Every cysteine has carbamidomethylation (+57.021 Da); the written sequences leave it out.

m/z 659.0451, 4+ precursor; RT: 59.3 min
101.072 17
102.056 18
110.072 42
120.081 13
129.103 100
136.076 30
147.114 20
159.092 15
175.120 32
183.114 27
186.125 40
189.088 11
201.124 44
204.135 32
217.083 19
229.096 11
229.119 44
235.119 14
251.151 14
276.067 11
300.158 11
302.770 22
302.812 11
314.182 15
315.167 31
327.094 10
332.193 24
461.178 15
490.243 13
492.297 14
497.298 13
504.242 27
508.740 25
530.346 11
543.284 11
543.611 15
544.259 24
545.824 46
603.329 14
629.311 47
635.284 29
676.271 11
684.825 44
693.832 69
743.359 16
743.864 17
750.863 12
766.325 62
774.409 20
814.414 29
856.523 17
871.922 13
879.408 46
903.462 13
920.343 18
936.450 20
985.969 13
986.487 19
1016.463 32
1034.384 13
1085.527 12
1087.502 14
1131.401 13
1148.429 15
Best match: GKDCSQEDNNVEGLAHLMMGDQGK
Confidence: almost certain
Modified residues: only the fixed ones | Chemical formula: C104H169N33O41S3 | Theoretical neutral mass: 2632.1316 Da | Precursor mass error: +7.5 ppm | Matched intensity: 66% | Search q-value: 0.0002
Assignments: y(1)-H2O+ (129.10); y(13)++ (693.83); y(7)+ (766.33); y(12)++ (629.31); y(8)+ (879.41); internal VE (229.12); internal VE-CO (201.12); y(13)-H2O++ (684.83); Imm-H (110.07); b(2)+ (186.13); y(9)+ (1016.46); y(2)+ (204.14); y(3)-NH3+ (315.17); y(6)+ (635.28); y(5)+ (504.24); y(9)++ (508.74); y(3)+ (332.19); y(10)++ (544.26); y(1)+ (147.11); b(8)+ (920.34); Imm-E (102.06); y(14)++ iso1 (743.86); Imm-Q (101.07); y(14)++ (743.36); y(3)-H2O+ (314.18); b(4)+ (461.18); b(10)+ (1148.43); internal HL (251.15); y(10)+ (1087.50); b(9)+ (1034.38); b(10)-NH3+ (1131.40); internal NN (229.10); internal EGL (300.16); internal DC (276.07); b(6)+ (676.27)

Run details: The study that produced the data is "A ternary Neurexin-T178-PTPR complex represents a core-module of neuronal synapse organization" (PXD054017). Organisms in this study: Mus musculus and Rattus norvegicus. Digest: trypsin. For these spectra the fragmentation method was HCD.